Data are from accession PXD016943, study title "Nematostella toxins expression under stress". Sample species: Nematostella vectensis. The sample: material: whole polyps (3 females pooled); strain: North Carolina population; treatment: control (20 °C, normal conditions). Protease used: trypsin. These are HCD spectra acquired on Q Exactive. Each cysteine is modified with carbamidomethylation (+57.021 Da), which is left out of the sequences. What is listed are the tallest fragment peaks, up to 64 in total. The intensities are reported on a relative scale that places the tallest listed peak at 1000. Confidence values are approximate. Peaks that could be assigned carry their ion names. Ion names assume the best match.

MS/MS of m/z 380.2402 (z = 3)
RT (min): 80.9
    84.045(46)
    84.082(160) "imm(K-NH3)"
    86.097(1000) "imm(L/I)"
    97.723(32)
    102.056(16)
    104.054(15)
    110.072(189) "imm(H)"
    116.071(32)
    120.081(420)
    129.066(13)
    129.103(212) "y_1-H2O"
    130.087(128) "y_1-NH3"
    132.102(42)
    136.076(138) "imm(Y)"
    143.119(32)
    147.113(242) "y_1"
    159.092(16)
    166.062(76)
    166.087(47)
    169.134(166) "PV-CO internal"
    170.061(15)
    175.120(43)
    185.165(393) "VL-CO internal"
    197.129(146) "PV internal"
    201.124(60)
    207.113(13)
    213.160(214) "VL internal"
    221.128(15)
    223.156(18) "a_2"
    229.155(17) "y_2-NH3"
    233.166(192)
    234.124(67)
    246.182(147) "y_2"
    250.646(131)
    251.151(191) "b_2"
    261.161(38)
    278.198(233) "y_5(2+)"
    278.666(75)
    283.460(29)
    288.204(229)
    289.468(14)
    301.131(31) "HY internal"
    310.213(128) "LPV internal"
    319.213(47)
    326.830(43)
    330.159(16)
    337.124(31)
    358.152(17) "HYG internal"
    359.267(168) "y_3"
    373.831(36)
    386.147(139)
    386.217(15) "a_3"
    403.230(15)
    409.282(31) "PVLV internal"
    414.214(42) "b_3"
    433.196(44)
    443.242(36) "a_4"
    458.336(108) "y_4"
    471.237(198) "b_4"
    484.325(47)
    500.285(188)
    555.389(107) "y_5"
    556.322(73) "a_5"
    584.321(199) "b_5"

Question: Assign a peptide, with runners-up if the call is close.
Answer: IHYGLPVLVK (very strong)

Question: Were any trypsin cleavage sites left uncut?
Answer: Missed sites: 0.

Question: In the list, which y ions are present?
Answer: y1, y2, y3, y4 and y5.

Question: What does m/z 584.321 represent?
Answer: At m/z 584.321: b_5, corresponding to the first 5 residues (IHYGL), charge 1+.

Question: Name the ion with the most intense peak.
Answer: m/z 86.097: imm(L/I), the immonium ion of leucine or isoleucine.